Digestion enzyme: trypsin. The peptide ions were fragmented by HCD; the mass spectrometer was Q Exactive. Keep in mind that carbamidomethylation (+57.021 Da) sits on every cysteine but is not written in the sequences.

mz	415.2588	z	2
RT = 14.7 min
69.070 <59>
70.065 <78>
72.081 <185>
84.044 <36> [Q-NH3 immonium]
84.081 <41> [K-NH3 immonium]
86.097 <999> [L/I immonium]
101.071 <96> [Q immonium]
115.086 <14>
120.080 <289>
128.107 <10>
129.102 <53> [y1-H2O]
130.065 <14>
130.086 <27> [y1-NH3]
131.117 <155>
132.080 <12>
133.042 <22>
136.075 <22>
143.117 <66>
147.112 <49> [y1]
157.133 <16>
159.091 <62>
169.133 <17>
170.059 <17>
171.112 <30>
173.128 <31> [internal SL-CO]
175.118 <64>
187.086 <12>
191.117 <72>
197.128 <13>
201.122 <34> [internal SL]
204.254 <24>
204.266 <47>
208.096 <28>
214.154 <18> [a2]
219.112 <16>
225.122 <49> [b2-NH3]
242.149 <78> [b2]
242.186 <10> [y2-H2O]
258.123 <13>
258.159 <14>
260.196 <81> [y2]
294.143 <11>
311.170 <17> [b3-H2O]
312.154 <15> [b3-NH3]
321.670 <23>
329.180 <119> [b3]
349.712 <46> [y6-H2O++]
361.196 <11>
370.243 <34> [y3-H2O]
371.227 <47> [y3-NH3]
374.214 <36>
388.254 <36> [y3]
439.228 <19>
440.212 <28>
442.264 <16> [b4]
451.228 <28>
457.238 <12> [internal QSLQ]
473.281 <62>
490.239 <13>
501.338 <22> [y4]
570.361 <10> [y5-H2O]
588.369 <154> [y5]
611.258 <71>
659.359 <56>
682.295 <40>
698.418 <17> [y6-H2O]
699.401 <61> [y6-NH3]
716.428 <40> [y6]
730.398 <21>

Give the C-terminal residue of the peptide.
K, that is, lysine.

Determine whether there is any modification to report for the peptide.
No, none to report.

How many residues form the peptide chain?
7 amino acid residues.

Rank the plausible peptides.
1. IQSLQLK | 99%
Likely interfering peptide: VAWVQAR (2+, m/z 415.24): b2 at 171.11, y1 at 175.12, y3 at 374.21, y4 at 473.28, y5 at 659.36, y6 at 730.40